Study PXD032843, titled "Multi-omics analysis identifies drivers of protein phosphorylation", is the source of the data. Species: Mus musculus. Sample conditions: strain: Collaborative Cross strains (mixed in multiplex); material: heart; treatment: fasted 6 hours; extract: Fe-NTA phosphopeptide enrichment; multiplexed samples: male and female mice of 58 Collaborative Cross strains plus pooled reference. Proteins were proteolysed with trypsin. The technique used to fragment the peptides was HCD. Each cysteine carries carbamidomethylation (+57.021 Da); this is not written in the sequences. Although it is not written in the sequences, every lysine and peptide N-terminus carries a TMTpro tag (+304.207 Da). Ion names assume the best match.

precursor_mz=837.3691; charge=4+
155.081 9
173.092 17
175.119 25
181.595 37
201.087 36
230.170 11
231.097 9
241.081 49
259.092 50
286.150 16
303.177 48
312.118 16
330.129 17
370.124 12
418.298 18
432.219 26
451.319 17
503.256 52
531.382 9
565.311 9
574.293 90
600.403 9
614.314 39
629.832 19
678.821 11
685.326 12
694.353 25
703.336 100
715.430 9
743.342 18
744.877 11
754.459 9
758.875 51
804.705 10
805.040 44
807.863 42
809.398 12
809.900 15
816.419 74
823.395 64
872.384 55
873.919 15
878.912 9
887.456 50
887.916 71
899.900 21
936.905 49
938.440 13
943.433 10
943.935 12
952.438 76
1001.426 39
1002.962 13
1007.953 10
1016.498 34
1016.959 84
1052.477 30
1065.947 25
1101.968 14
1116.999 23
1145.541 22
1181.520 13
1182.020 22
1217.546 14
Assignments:
m/z 173.092: internal-EA-CO
m/z 175.119: y1
m/z 201.087: internal-EA
m/z 231.097: internal-EE-CO
m/z 241.081: internal-EE-H2O
m/z 259.092: internal-EE
m/z 286.150: y2-NH3
m/z 303.177: y2
m/z 312.118: internal-EEA-H2O
m/z 330.129: internal-EEA
m/z 418.298: b1
m/z 432.219: y3
m/z 503.256: y4
m/z 531.382: b2
m/z 565.311: b7-H3PO4(2+)
m/z 574.293: y5
m/z 600.403: b3-H3PO4
m/z 629.832: b8-H3PO4(2+)
m/z 678.821: b8(2+)
m/z 685.326: y6-H2O
m/z 694.353: b9-H3PO4(2+)
m/z 703.336: y6
m/z 715.430: b4-H3PO4
m/z 743.342: b9(2+)
m/z 758.875: b10-H3PO4(2+)
m/z 807.863: b10(2+)
m/z 816.419: y7
m/z 823.395: b11-H3PO4(2+)
m/z 872.384: b11(2+)
m/z 887.456: y8
m/z 887.916: b12-H3PO4(2+)
m/z 936.905: b12(2+)
m/z 952.438: b13-H3PO4(2+)
m/z 1001.426: b13(2+)
m/z 1016.498: y9
m/z 1016.959: b14-H3PO4(2+)
m/z 1052.477: b15-H3PO4(2+)
m/z 1065.947: b14(2+)
m/z 1116.999: b16-H3PO4(2+)
m/z 1145.541: y10
m/z 1181.520: b17-H3PO4(2+)
m/z 1182.020: b17-H3PO4(2+) iso1
Suggested sequence: ILS[Phospho]DREEEEEEEEEAEEALEAAEQR (very high, 99%)
Modifications: phosphorylation on S3
Monoisotopic mass: 3345.4582 Da
Backbone bonds with an ion: 19 of 24
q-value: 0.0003
Source protein: 1-phosphatidylinositol 4,5-bisphosphate phosphodiesterase delta-3 (Plcd3, Q8K2J0)
Protein positions: 490-514
Protein's organism: Mus musculus
Measured neutral mass: 3345.447 Da
Residues whose order the peaks leave open: S3-E8